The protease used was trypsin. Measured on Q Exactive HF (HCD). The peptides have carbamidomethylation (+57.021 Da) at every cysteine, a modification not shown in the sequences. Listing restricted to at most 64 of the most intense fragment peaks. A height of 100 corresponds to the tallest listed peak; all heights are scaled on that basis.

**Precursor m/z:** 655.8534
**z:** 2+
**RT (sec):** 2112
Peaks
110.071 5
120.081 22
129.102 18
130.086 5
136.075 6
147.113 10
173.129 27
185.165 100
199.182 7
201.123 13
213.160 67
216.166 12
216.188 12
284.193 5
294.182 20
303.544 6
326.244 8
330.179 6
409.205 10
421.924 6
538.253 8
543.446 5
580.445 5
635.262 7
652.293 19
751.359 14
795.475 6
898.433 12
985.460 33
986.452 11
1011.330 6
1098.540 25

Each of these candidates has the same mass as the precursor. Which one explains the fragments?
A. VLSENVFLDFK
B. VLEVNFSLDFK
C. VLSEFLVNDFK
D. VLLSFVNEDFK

VLLSFVNEDFK (D). Matched b and y ions stand at 5 for A, 5 for B, 5 for C and 11 for D.

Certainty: 0.99
Ion assignments: 120.081: F immonium | 129.102: y(1)-H2O | 130.086: y(1)-NH3 | 147.113: y(1) | 173.129: int. LS-CO | 185.165: a(2) | 201.123: int. LS | 213.160: b(2) | 294.182: y(2) | 326.244: b(3) | 409.205: y(3) | 538.253: y(4) | 635.262: y(5)-NH3 | 652.293: y(5) | 751.359: y(6) | 898.433: y(7) | 985.460: y(8) | 1098.540: y(9)